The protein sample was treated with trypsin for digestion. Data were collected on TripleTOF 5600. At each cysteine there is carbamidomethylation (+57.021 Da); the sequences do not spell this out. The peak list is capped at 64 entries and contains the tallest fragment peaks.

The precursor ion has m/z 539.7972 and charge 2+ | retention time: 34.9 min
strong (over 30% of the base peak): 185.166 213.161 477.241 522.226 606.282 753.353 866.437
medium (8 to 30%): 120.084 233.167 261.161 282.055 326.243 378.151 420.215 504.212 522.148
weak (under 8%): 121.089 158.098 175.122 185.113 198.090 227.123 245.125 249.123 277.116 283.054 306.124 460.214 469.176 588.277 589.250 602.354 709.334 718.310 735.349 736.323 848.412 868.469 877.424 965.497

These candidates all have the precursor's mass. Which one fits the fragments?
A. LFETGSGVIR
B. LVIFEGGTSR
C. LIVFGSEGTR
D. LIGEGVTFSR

B, i.e. LVIFEGGTSR.

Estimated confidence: 0.99
Annotated peaks:
ion	m/z
imm F	120.084
y1	175.122
a2	185.166
b2	213.161
internal IF-CO	233.167
y2-NH3	245.125
internal FE-CO	249.123
internal IF	261.161
internal FE	277.116
b3	326.243
y4	420.215
y5-NH3	460.214
y5	477.241
y6-H2O	588.277
y6-NH3	589.250
b5	602.354
y6	606.282
y7-H2O	735.349
y7-NH3	736.323
y7	753.353
y8-H2O	848.412
y8	866.437
y9	965.497